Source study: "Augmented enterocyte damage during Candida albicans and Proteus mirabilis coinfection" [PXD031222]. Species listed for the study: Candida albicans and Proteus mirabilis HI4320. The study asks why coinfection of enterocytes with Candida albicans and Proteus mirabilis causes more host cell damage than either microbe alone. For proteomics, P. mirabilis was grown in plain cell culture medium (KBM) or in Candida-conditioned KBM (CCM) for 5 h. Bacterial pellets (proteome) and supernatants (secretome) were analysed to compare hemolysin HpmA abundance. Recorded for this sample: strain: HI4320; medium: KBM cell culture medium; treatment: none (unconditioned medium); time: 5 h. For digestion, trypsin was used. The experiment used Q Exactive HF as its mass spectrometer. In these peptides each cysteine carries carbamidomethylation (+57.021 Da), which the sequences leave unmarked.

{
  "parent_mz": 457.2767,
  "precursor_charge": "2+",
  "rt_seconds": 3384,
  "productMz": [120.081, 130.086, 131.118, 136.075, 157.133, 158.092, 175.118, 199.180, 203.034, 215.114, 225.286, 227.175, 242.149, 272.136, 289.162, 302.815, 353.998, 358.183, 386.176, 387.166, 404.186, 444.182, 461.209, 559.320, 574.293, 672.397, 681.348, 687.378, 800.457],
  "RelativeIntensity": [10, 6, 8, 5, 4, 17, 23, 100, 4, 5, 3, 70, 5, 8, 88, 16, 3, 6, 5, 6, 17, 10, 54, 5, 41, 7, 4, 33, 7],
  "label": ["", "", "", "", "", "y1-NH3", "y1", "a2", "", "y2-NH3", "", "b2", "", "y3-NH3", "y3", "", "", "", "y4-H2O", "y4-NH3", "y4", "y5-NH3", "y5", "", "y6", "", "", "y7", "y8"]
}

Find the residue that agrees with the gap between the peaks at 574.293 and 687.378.
Gap: 113.085 | Match: leucine or isoleucine (L/I) | Residue mass: 113.084

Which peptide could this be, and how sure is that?
1. ILIIGN[Deamidated]GGR	0.99

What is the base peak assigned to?
Assignment for m/z 199.180: a2, i.e. the first 2 residues (IL), charge 1+, minus CO.